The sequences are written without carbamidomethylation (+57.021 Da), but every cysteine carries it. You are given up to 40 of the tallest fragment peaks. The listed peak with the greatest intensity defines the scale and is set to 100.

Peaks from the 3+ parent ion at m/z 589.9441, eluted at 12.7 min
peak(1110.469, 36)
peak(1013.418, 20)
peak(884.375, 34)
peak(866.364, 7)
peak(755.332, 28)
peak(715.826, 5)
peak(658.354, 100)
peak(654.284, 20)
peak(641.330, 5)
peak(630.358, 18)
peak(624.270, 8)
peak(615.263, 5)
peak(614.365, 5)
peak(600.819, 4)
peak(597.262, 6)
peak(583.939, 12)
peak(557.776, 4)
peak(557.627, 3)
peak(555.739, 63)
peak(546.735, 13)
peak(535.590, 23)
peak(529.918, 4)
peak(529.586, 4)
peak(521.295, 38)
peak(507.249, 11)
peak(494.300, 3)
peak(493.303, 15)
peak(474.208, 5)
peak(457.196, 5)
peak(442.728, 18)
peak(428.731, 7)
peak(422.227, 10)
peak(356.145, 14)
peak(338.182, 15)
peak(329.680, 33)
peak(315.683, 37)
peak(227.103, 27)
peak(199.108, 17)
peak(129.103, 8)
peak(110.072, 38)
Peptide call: RQHVHPEETGGSDRY
ID confidence: 0.99
Error: +1.1 ppm
Explained intensity: 86%
Backbone bonds with an ion: 9 of 14
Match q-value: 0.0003
From protein: Ribonuclease 4 (RNASE4, P34096)
Species: Homo sapiens
Neutral mass: 1766.810 Da
Annotation:
338.182 → y2
597.262 → y5
654.284 → y6
755.332 → y7
884.375 → y8
1013.418 → y9
1110.469 → y10
555.739 → y10++
624.270 → y11++
422.227 → b3
521.295 → b4
658.354 → b5
329.680 → b5++
442.728 → b7++
507.249 → b8++
557.776 → b9++
715.826 → b13++
866.364 → y8-H2O
546.735 → y10-H2O++
615.263 → y11-H2O++
641.330 → b5-NH3
493.303 → a4
630.358 → a5
583.939 → p-H2O+++
199.108 → int(PE-CO)
227.103 → int(PE)
356.145 → int(PEE)
457.196 → int(PEET)
110.072 → immonium H

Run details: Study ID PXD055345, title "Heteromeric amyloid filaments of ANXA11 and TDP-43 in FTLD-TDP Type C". Sample from Homo sapiens. Sample conditions: material: prefrontal cortex, sarkosyl-insoluble filament extract; clinical group: FTLD-TDP type C; extract: sarkosyl-insoluble, chymotrypsin digest; fraction: 1. enzyme=chymotrypsin. Fragment spectra were generated by HCD and measured on Q Exactive Plus.